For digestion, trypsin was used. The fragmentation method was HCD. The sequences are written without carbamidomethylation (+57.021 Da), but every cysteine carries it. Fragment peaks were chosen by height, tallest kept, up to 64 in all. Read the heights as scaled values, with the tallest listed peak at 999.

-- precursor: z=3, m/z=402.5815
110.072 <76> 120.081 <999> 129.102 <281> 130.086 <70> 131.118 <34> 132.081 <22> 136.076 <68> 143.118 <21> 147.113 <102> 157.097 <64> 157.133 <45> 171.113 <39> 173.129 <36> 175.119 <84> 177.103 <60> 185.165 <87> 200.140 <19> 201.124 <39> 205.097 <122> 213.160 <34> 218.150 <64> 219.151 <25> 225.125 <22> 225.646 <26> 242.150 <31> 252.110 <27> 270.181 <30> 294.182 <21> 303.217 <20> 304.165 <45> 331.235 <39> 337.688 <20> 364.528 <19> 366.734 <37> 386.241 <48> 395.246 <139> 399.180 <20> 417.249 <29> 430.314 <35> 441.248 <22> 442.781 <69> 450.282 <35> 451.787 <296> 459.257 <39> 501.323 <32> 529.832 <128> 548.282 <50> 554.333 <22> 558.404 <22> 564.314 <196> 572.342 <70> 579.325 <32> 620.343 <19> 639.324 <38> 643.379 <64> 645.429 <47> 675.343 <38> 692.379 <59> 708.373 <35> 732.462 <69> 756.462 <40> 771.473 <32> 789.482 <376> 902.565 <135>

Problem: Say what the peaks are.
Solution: F immonium at 120.08 | y(1)-H2O at 129.10 | y(1)-NH3 at 130.09 | int LG-CO at 143.12 | y(1) at 147.11 | int GV at 157.10 | int LG at 171.11 | a(2) at 177.10 | int VL-CO at 185.17 | y(2)-H2O at 200.14 | y(2)-NH3 at 201.12 | b(2) at 205.10 | int VL at 213.16 | y(2) at 218.15 | int GVL at 270.18 | b(3) at 304.17 | y(3) at 331.24 | y(7)^2 at 366.73 | y(8)-H2O^2 at 386.24 | y(8)^2 at 395.25 | b(4) at 417.25 | y(9)-H2O^2 at 442.78 | y(9)^2 at 451.79 | y(10)^2 at 501.32 | y(11)^2 at 529.83 | y(6) at 645.43 | y(7) at 732.46 | y(8)-H2O at 771.47 | y(8) at 789.48 | y(9) at 902.57

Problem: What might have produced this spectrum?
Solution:
1) FGVLGSSKVLAK, high

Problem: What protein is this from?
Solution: 1-acyl-sn-glycerol-3-phosphate acyltransferase gamma (AGPAT3, Q9NRZ7), residues 112 to 123.

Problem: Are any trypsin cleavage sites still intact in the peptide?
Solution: Cleavage was missed after K8, for a total of 1.

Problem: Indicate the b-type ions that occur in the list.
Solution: b2, b3 and b4.